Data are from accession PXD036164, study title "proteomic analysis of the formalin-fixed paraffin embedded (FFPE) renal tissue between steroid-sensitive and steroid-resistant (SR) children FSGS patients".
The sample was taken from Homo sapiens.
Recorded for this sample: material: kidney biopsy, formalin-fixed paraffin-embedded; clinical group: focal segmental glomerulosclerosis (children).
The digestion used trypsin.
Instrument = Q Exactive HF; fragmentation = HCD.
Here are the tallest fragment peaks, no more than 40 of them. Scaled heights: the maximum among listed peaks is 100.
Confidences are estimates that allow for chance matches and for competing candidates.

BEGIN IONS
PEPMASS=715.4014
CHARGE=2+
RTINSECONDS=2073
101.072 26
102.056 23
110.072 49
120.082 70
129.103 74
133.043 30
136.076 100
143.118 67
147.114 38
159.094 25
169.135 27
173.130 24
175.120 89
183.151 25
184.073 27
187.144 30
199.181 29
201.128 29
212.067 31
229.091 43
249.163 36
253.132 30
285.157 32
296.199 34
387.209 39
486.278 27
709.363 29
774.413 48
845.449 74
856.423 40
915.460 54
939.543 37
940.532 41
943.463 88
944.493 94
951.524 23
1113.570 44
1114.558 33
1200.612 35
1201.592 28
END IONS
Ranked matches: {"LLC(+57.02)VVAGESVNIR": 0.90}
Modified residues: carbamidomethylation on C3 | Cleavages seen: 5 of 12 | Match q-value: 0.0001 | Protein's organism: Homo sapiens | Observed mass: 1428.788 Da | Order taken from the database: L1-C3, G7-I12
Peak assignments: y1 175.120 | y7 774.413 | y8 845.449 | b3 387.209 | b4 486.278 | a2 199.181 | imm E 102.056 | imm C(cam) 133.043